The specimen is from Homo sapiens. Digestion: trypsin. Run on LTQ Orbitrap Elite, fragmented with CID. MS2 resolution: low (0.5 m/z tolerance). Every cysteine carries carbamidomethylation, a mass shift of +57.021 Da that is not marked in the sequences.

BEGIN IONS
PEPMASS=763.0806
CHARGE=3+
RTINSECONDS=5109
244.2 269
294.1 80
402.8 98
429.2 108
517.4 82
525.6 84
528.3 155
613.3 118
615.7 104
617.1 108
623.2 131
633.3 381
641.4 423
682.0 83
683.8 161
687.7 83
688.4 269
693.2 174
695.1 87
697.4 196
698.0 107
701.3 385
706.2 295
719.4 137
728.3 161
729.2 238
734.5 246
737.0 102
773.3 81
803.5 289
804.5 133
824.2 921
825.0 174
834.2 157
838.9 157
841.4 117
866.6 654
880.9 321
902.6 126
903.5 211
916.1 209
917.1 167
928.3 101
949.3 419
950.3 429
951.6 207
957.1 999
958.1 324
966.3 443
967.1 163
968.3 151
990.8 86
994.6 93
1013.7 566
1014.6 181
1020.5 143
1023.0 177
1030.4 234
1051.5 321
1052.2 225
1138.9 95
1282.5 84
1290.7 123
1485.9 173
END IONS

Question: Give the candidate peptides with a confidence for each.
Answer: SVGFHLPSREFQVPTFTIPK
Assignment confidence: very strong

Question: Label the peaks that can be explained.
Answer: 244.2 y2+ or b3+ | 517.4 y13+++ | 528.3 b5+ | 633.3 y16+++ | 641.4 b6+ | 682.0 y17+++ or b18+++ | 693.2 b12++ | 701.3 y18+++ | 803.5 y7+ | 804.5 y7+ isotope | 824.2 y14++ | 880.9 y15++ | 902.6 y8+ | 949.3 y16++ | 957.1 b17-H2O++ | 966.3 b17++ | 1013.7 b18-H2O++ or y17-H2O++ | 1023.0 b18++ or y17++ | 1051.5 y18++

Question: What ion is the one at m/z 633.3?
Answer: m/z 633.3 is y16+++: the last 16 residues (HLPSREFQVPTFTIPK), charge 3+.

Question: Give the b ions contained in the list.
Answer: b5, b6, b12 and b17.

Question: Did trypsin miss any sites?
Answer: After R9; 1 in total.

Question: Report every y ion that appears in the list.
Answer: y7, y8, y13, y14, y15, y16 and y18.